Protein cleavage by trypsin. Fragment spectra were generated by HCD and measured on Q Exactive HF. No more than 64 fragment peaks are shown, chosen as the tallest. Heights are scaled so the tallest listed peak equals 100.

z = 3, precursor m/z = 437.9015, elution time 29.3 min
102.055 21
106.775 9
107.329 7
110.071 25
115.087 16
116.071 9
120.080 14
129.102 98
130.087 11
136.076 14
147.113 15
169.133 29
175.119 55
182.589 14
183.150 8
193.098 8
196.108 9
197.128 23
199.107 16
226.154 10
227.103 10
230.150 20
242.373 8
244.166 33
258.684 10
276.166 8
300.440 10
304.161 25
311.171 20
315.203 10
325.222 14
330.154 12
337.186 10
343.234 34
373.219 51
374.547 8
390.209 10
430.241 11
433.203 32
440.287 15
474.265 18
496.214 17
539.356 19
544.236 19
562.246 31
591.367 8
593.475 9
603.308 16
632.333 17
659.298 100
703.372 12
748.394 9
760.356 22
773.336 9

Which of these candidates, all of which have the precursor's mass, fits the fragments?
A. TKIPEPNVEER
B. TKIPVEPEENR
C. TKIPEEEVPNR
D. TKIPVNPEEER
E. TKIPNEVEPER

Pick D, TKIPVNPEEER. The number of matched b and y ions is 6 for A, 6 for B, 4 for C, 11 for D and 5 for E.

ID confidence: very strong, 99%
Fragment matches: 102.055 [imm. E]; 175.119 [y1+]; 230.150 [b2+]; 304.161 [y2+]; 311.171 [int. PVN]; 325.222 [b3-H2O+]; 330.154 [y5++]; 343.234 [b3+]; 433.203 [y3+]; 440.287 [b4+]; 539.356 [b5+]; 544.236 [y4-H2O+]; 562.246 [y4+]; 659.298 [y5+]; 773.336 [y6+]